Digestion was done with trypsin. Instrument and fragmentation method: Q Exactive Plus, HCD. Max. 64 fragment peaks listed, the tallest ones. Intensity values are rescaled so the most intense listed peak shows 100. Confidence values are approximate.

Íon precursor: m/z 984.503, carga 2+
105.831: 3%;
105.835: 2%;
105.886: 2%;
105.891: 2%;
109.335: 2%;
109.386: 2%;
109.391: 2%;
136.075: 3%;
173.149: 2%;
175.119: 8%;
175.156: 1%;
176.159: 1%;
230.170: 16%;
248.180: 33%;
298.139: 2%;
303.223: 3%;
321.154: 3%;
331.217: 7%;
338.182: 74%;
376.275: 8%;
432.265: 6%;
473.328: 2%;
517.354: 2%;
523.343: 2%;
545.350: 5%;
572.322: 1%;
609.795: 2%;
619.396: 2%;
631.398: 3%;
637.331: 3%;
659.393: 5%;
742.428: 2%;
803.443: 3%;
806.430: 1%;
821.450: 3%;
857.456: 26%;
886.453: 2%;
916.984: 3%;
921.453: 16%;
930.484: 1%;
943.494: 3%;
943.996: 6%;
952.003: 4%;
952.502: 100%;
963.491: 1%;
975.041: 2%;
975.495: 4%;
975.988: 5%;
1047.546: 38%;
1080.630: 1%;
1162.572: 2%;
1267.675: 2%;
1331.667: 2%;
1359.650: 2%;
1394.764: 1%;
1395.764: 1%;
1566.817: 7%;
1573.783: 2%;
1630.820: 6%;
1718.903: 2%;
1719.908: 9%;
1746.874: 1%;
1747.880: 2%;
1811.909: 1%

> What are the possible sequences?
1. [TMT6plex]-TTLNM[Oxidation]DPEAIIADYR, secure

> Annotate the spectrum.
y1 = 175.119 | y2 = 338.182 | y5 = 637.331 | y7 = 821.450 | y9 = 1047.546 | y10 = 1162.572 | b1 = 331.217 | b2 = 432.265 | b3 = 545.350 | b4 = 659.393 | b5 = 806.430 | b6 = 921.453 | b10 = 1331.667 | b13 = 1630.820 | y2-NH3 = 321.154 | y7-H2O = 803.443 | y12-CH4SO = 1359.650 | y14-CH4SO = 1573.783 | b5-CH4SO = 742.428 | b6-CH4SO = 857.456 | b10-CH4SO = 1267.675 | b13-CH4SO = 1566.817 | a1 = 303.223 | a3 = 517.354 | a4 = 631.398 | precursor-CH4SO++ = 952.502 | precursor-H2O++ = 975.495 | precursor-NH3++ = 975.988 | PEA internal = 298.139 | imm(Y) = 136.075 | intact tag = 230.170